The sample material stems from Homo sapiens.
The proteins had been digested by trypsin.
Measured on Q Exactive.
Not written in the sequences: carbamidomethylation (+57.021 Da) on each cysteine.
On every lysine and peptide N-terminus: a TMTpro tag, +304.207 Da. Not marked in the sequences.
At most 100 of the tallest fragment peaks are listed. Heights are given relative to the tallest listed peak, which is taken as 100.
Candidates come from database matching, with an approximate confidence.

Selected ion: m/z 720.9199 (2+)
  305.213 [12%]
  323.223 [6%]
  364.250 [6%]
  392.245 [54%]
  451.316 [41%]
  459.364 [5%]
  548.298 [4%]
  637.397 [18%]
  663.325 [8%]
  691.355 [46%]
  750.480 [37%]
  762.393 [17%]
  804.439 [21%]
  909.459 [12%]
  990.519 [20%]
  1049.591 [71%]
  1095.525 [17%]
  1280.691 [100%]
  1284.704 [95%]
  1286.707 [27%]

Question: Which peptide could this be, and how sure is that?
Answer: SPSDLWK
Conf.: 0.98

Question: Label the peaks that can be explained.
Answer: intact tag = 305.213 | a1 = 364.250 | b1 = 392.245 | y1 = 451.316 | y2 = 637.397 | b4 = 691.355 | y3 = 750.480 | b5 = 804.439 | b6 = 990.519 | y6 = 1049.591